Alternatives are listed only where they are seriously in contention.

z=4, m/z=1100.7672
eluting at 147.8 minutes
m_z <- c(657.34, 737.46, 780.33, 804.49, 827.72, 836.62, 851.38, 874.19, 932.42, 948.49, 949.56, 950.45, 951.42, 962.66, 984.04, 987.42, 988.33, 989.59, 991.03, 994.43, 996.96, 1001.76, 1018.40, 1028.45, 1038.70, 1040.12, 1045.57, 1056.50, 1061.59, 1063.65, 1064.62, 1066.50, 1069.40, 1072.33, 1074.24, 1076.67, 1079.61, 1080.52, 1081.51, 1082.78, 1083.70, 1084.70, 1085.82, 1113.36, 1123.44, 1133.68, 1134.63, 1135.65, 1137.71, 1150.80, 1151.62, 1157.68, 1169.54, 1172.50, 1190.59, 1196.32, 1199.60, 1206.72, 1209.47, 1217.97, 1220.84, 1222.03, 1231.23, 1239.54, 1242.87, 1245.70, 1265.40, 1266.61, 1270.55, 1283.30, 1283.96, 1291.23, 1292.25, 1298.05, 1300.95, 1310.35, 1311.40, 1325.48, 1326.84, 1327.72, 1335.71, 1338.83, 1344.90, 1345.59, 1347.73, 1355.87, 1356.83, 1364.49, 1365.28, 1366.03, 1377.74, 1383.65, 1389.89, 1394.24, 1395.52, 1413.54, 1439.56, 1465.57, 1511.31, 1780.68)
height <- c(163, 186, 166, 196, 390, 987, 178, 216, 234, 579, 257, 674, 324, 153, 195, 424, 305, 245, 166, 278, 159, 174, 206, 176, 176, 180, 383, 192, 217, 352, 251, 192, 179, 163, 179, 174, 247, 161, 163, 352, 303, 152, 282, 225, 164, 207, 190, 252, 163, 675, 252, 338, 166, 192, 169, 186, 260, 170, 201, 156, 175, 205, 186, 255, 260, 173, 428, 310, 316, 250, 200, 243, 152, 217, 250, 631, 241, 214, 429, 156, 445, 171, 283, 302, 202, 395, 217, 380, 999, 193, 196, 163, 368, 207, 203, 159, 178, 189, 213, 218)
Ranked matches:
1. GFYPSDIAVEWESNGQPENNYKTTPPVLDSDGSFFLYSK with an M+1 precursor	0.70
2. GFYPSDIAVEWESN(deam)GQPENNYKTTPPVLDSDGSFFLYSK	0.05
Deamidation and a 13C precursor both add about 1 Da.
Neutral mass: 4399.040 Da (M+1 peak)
Peaks accounted for (first sequence):
836.62 y15^2
1150.80 y30^3 or y10
950.45 b9
1310.35 y23^2
948.49 y8
1265.40 y11 or b11
1045.57 y28^3 or y9-H2O
1364.49 b24^2
1063.65 y9
951.42 b9 M+1
1199.60 b21^2
949.56 y8 M+1
1064.62 y9 M+1
1079.61 b10
932.42 b9-H2O
1780.68 b16
1511.31 b27^2
804.49 y6
851.38 b8
780.33 b7
657.34 y5
1080.52 b10 M+1

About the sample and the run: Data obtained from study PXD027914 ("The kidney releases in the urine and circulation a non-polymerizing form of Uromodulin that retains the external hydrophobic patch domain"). In terms of species, the sample is from Homo sapiens. Sample details: method: Orbitrap Fusion Lumos, trypsin digest, CID. Digestion enzyme: trypsin. The experiment used CID for fragmentation. Expect fragment mass errors of up to 0.5 m/z.